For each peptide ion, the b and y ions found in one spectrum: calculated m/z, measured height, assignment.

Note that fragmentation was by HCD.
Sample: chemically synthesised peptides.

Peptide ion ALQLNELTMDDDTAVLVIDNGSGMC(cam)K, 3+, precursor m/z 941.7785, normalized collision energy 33
[147.113, 26] (y1)
[185.128, 32] (b2)
[307.143, 100] (y2)
[438.184, 16] (y3)
[495.205, 33] (y4)
[582.237, 23] (y5)
[639.259, 28] (y6)
[753.302, 38] (y7)
[868.329, 35] (y8)
[905.403, 15] (y17 2+)
[981.413, 54] (y9)
[1080.481, 35] (y10)
[1193.565, 22] (y11)

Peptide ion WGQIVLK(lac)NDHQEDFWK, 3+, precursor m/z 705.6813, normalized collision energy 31
[147.113, 100] (y1)
[244.108, 52] (b2)
[333.192, 59] (y2)
[372.167, 67] (b3)
[480.261, 34] (y3)
[485.251, 11] (b4)
[495.227, 6] (y7 2+)
[595.287, 12] (y4)
[609.762, 17] (y9 2+)
[632.328, 7] (b10 2+)
[696.357, 28] (b11 2+)
[697.403, 8] (b6)
[709.820, 45] (y10 2+)
[724.330, 20] (y5)
[766.362, 57] (y11 2+)
[815.897, 81] (y12 2+)
[852.389, 11] (y6)
[872.439, 31] (y13 2+)
[897.519, 1] (b7)
[936.468, 13] (y14 2+)
[964.979, 19] (y15 2+)
[989.448, 23] (y7)
[1104.474, 18] (y8)
[1218.517, 23] (y9)
[1418.634, 17] (y10)
[1531.718, 14] (y11)
[1630.786, 1] (y12)

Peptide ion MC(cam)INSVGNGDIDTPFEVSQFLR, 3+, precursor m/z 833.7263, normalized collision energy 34
[175.119, 35] (y1)
[288.203, 9] (y2)
[292.078, 34] (b2)
[405.162, 9] (b3)
[435.271, 9] (y3)
[519.205, 7] (b4)
[561.801, 16] (y9 2+)
[563.330, 8] (y4)
[606.237, 4] (b5)
[612.325, 5] (y10 2+)
[650.362, 46] (y5)
[705.306, 3] (b6)
[749.430, 42] (y6)
[812.404, 8] (y14 2+)
[878.473, 43] (y7)
[1025.542, 41] (y8)
[1122.594, 100] (y9)
[1223.642, 15] (y10)
[1338.669, 25] (y11)

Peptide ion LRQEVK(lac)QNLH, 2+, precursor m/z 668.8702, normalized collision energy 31
[156.077, 100] (y1)
[269.161, 16] (y2)
[270.192, 4] (b2)
[356.193, 1] (y5 2+)
[383.204, 13] (y3)
[413.743, 1] (b6 2+)
[477.772, 4] (b7 2+)
[511.262, 7] (y4)
[527.294, 9] (b4)
[534.793, 10] (b8 2+)
[591.336, 13] (b9 2+)
[626.362, 12] (b5)
[711.378, 6] (y5)
[810.447, 3] (y6)
[826.478, 13] (b6)
[939.489, 3] (y7)
[954.537, 11] (b7)
[1068.580, 21] (b8)
[1181.664, 32] (b9)

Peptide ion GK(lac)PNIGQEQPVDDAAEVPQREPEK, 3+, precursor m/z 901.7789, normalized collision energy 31
[147.113, 23] (y1)
[187.108, 1] (y3 2+)
[258.145, 69] (b2)
[355.198, 10] (b3)
[373.208, 23] (y3)
[469.241, 4] (b4)
[502.251, 11] (y4)
[561.283, 11] (b10 2+)
[582.325, 33] (b5)
[627.328, 4] (y11 2+)
[658.352, 4] (y5)
[742.355, 14] (y13 2+)
[786.410, 7] (y6)
[791.889, 5] (y14 2+)
[840.415, 33] (y15 2+)
[883.463, 100] (y7)
[896.447, 25] (b8)
[904.445, 13] (y16 2+)
[968.966, 39] (y17 2+)
[982.532, 18] (y8)
[1023.492, 6] (b19 2+)
[1032.995, 10] (y18 2+)
[1061.506, 45] (y19 2+)
[1111.574, 14] (y9)
[1118.048, 23] (y20 2+)
[1175.069, 8] (y21 2+)
[1182.611, 17] (y10)
[1214.591, 4] (b22 2+)
[1223.596, 85] (y22 2+)
[1253.648, 21] (y11)
[1368.675, 16] (y12)
[1483.702, 3] (y13)
[1679.823, 2] (y15)

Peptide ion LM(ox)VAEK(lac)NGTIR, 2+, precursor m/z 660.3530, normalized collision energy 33
[175.119, 20] (y1)
[261.127, 57] (b2)
[288.203, 10] (y2)
[360.195, 17] (b3)
[389.251, 2] (y3)
[431.232, 3] (b4)
[446.272, 8] (y4)
[480.759, 1] (y8 2+)
[530.293, 2] (y9 2+)
[560.275, 1] (b5)
[560.315, 17] (y5)
[603.811, 1] (y10 2+)
[760.431, 26] (y6)
[889.474, 41] (y7)
[960.511, 87] (y8)
[1059.579, 100] (y9)
[1206.615, 3] (y10)